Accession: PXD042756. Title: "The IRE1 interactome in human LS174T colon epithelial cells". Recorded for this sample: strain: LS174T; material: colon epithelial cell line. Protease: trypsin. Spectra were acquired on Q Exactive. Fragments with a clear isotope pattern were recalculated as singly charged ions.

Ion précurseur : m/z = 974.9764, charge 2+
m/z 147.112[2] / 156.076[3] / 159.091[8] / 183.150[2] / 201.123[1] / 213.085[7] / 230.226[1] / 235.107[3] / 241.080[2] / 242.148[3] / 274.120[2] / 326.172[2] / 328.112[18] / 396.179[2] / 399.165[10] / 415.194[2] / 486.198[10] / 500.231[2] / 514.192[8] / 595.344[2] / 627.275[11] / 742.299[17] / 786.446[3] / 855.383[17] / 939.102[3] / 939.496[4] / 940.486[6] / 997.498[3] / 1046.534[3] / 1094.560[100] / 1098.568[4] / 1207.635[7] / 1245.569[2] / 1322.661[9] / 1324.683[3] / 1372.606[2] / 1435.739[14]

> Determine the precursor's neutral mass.
1947.938 Da, where the mass equals 2 times (m/z − 1.00728).

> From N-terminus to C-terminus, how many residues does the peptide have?
It contains 18 residues.

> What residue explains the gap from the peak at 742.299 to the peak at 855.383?
A residue mass of 113.084, that of leucine or isoleucine (L/I), matches the observed gap of 113.084.

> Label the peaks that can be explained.
156.076 (y1), 159.091 (imm. W), 201.123 (int IS), 213.085 (b2), 328.112 (b3), 399.165 (int PDW), 415.194 (int DWL), 486.198 (a4), 500.231 (y5), 514.192 (b4), 595.344 (int PPISSL), 627.275 (b5), 742.299 (b6), 855.383 (b7), 997.498 (y10), 1094.560 (y11), 1207.635 (y12), 1322.661 (y13), 1435.739 (y14)

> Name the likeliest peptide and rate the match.
DPDWLDLPPISSLGMGVH
Certainty: very strong, 99%
Other possibilities: n/a